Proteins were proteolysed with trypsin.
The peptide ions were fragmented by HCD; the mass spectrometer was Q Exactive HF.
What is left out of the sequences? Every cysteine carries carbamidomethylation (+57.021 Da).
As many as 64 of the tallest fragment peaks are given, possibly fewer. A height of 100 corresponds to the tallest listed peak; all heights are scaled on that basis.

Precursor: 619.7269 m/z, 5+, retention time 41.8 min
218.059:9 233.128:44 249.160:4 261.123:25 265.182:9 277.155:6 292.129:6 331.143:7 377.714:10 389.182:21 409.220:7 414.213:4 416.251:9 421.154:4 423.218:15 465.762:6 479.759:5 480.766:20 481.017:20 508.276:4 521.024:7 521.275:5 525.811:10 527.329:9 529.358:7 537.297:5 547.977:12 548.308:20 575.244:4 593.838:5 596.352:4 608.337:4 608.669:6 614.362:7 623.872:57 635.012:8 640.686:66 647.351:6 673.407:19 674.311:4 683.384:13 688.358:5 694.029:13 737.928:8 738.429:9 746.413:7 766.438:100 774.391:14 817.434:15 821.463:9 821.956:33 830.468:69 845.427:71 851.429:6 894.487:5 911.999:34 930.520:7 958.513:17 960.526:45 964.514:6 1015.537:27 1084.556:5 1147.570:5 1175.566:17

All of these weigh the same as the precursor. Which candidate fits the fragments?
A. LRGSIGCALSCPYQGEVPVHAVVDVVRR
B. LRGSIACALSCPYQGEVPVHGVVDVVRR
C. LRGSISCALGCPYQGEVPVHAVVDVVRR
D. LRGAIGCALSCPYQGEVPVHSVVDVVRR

Best fit: C
b and y ions with a match: 18 for A, 3 for B, 24 for C and 3 for D.

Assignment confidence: 99%
Assigned peaks: internal-GC (218.059) | internal-PY-28 (233.128) | internal-PY (261.123) | y4(2+) (265.182) | internal-YQ (292.129) | internal-LGC (331.143) | internal-PYQ (389.182) | b8-18(2+) (414.213) | y11(3+) (416.251) | internal-CPY (421.154) | b8(2+) (423.218) | b9(2+) (479.759) | b10(2+) (508.276) | y9(2+) (525.811) | b5 (527.329) | y4 (529.358) | internal-PYQGE (575.244) | b6-18 (596.352) | y16(3+) (608.337) | y16(3+) iso1 (608.669) | b6 (614.362) | y11(2+) (623.872) | y17(3+) (640.686) | y12(2+) (673.407) | internal-PYQGEV (674.311) | y18(3+) (694.029) | y13(2+) (737.928) | y13(2+) iso1 (738.429) | y14(2+) (766.438) | b7 (774.391) | a8 (817.434) | y15-18(2+) (821.463) | y15-17(2+) (821.956) | y15(2+) (830.468) | b8 (845.427) | y16(2+) (911.999) | a9 (930.520) | b9 (958.513) | y17(2+) (960.526) | b10 (1015.537) | a11 (1147.570) | b11 (1175.566)